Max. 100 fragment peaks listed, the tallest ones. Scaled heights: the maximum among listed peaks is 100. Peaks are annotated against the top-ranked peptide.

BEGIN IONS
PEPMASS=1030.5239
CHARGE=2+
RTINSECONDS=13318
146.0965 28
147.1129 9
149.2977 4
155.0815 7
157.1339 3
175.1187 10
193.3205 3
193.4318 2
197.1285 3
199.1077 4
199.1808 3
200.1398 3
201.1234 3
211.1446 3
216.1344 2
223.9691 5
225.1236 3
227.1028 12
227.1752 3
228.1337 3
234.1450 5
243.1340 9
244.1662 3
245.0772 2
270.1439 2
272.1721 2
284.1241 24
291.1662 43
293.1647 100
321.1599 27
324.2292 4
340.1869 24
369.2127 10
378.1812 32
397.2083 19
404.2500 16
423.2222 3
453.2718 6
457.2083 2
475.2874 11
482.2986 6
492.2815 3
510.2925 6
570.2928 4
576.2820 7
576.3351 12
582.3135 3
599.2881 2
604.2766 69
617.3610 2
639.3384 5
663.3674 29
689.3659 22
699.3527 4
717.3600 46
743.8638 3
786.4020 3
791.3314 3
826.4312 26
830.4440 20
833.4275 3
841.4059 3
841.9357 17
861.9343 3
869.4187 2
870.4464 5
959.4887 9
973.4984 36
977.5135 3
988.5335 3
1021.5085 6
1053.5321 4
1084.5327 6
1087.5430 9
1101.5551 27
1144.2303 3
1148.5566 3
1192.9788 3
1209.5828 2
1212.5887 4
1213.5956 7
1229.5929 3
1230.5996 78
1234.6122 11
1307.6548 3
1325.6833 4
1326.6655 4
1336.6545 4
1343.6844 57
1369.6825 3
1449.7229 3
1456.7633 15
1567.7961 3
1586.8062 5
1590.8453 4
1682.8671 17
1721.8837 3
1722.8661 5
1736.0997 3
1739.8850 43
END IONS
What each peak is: 147.1129 -> y1 +K, 234.1450 -> y2 +S, 291.1662 -> y3 +G, 404.2500 -> y4 +I, 475.2874 -> y5 +A, 576.3351 -> y6 +T, 663.3674 -> y7 +S, 826.4312 -> y8 +Y, 973.4984 -> y9 +F, 1101.5551 -> y10 +Q, 1230.5996 -> y11 +E, 1343.6844 -> y12 +I, 1456.7633 -> y13 +L, 1682.8671 -> y15 +PE, 841.9357 -> y15^2+, 1739.8850 -> y16 +G, 870.4464 -> y16^2+, 321.1599 -> b2 +(+26)-FF, 378.1812 -> b3 +G, 604.2766 -> b5 +PE, 717.3600 -> b6 +L, 830.4440 -> b7 +I, 959.4887 -> b8 +E, 1087.5430 -> b9 +Q, 1234.6122 -> b10 +F, 216.1344 -> y2-H2O, 1084.5327 -> y10-NH3, 1212.5887 -> y11-H2O, 1325.6833 -> y12-H2O, 1326.6655 -> y12-NH3, 1567.7961 -> y14-H2O, 833.4275 -> y15-NH3^2+, 1721.8837 -> y16-H2O, 1722.8661 -> y16-NH3, 861.9343 -> y16-NH3^2+, 699.3527 -> b6-H2O, 146.0965 -> a1, 293.1647 -> a2, 576.2820 -> a5, 689.3659 -> a6, 1021.5085 -> p-H2O^2+, 155.0815 -> internal-GP, 199.1077 -> internal-PE-CO, 199.1808 -> internal-LI-CO, 225.1236 -> internal-EL-H2O, 227.1028 -> internal-PE, 227.1752 -> internal-LI, 243.1340 -> internal-EL, 284.1241 -> internal-GPE, 340.1869 -> internal-PEL, 397.2083 -> internal-GPEL, 453.2718 -> internal-PELI, 582.3135 -> internal-PELIE, 1213.5956 -> y11-H2O 13C
Likeliest peptide: (+26)-FFGPELIEQFYSTAIGSK (confidence 0.85) or something unlisted (confidence 0.15)
Calculated mass: 2059.0302 Da
Bond coverage: 15 of 17
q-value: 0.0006
Organism: Drosophila melanogaster
Precursor neutral mass: 2059.033 Da
Order not fixed by the main ion series: F1-F2, P4-E5

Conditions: Taxon: Drosophila melanogaster. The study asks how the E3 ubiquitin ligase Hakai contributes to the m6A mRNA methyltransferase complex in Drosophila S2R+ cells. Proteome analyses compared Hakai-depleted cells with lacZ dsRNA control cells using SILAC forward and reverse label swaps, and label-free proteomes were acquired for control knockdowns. The sample: strain: S2R+; material: cells; genotype: control knockdown (lacZ dsRNA). Digestion was done with trypsin. Peptides were fragmented with HCD and the spectra were recorded on Q Exactive Plus.